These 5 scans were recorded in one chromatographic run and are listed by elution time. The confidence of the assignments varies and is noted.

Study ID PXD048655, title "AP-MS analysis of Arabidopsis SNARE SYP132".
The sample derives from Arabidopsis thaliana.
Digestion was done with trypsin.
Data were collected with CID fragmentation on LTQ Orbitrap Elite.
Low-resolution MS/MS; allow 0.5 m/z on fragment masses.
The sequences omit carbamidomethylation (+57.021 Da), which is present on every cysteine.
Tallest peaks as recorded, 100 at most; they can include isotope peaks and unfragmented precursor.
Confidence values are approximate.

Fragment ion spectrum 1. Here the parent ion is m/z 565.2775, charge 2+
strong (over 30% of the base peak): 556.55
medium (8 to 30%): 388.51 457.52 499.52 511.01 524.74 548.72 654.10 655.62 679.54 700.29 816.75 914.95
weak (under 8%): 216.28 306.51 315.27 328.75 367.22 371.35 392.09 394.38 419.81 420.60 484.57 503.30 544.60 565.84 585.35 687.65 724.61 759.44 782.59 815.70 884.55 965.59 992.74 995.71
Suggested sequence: GGTVDDTHTVK (almost certain, 99%)
Bonds covered: 5 of 10
Fragment annotation: 484.57: y4; 700.29: y6; 216.28: b3; 315.27: b4; 884.55: b9; 499.52: y9-H2O^2; 965.59: b10-H2O; 556.55: prec-H2O^2

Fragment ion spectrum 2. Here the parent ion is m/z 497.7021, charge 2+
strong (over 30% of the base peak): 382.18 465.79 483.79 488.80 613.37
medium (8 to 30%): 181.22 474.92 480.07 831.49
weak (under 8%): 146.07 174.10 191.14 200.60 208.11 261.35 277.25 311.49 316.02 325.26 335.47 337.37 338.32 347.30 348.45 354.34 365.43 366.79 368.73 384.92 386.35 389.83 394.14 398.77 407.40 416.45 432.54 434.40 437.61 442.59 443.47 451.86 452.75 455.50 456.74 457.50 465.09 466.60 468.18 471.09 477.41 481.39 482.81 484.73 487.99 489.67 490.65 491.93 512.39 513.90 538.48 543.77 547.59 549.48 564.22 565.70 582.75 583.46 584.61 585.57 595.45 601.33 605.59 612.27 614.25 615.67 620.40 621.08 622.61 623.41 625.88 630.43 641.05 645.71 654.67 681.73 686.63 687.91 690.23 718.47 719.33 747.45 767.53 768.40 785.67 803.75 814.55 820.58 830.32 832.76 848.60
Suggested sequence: no reliable match

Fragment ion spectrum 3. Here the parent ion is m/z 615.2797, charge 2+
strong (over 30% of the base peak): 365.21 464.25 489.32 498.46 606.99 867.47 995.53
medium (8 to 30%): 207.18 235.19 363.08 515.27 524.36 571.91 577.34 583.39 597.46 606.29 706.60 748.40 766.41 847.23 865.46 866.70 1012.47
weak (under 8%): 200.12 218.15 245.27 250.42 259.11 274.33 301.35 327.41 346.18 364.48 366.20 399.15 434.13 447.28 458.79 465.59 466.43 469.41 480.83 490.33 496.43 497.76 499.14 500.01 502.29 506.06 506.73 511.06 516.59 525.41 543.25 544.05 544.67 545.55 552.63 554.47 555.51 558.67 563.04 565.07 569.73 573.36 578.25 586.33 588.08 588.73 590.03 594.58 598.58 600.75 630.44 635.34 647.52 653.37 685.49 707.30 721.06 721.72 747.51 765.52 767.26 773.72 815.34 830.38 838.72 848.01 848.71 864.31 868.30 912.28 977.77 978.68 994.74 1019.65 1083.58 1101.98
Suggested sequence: SFQ(+0.98)CELVM(+15.99)AK (highly likely, 95%)
Bonds covered: 8 of 9
Fragment annotation: 218.15: y2; 365.21: y3; 464.25: y4; 577.34: y5; 706.60: y6; 995.53: y8; 498.46: y8^2; 571.91: y9^2; 235.19: b2; 524.36: b4; 653.37: b5; 766.41: b6; 865.46: b7; 1012.47: b8; 1083.58: b9; 447.28: y4-NH3; 489.32: y8-H2O^2; 346.18: b3-H2O; 635.34: b5-H2O; 748.40: b6-H2O; 207.18: a2; 606.29: prec-H2O^2; 366.20: y3+i; 525.41: b4+i; 578.25: y5+i; 767.26: b6+i

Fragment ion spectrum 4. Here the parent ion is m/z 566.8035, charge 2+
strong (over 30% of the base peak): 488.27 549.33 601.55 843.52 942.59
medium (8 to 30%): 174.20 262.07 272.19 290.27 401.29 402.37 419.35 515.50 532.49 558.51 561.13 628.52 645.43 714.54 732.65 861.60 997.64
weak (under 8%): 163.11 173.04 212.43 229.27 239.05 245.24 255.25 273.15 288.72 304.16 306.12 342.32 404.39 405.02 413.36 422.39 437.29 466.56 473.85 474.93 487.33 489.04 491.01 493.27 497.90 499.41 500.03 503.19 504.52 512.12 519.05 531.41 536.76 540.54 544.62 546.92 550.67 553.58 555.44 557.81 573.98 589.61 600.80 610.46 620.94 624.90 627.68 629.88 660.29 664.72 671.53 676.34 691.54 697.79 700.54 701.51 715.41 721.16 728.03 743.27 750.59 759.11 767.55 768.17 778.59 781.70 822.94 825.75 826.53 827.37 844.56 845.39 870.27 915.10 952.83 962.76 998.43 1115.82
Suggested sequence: W(+3.99)VEILSEPR (highly likely, 90%)
Bonds covered: 7 of 8
Fragment annotation: 488.27: y4; 601.55: y5; 714.54: y6; 843.52: y7; 422.39: y7^2; 942.59: y8; 290.27: b2; 419.35: b3; 532.49: b4; 645.43: b5; 732.65: b6; 861.60: b7; 255.25: y2-NH3; 826.53: y7-NH3; 163.11: a1; 272.19: y2 or b2-H2O; 401.29: y3 or b3-H2O; 715.41: y6+i; 827.37: y7-NH3+i

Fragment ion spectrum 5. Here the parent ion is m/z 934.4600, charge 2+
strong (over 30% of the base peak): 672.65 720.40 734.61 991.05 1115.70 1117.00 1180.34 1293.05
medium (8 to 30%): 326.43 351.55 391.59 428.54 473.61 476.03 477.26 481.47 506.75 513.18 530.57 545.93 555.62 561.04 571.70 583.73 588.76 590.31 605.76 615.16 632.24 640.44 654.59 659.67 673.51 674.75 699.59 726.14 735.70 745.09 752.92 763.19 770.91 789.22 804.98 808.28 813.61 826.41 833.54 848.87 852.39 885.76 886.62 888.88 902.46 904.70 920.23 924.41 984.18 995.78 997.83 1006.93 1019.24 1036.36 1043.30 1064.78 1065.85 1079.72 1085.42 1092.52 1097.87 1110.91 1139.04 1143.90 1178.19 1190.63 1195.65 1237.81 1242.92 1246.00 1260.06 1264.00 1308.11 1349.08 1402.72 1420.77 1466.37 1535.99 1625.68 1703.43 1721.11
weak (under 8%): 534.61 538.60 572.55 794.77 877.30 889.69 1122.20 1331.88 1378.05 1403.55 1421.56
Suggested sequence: MEGTGVVAVYGN(+0.98)GAITEAK (about even, 50%)
Fragment annotation: 561.04: y5; 632.24: y6; 476.03: b5; 745.09: b8; 1420.77: b15; 615.16: y6-NH3; 826.41: b9-H2O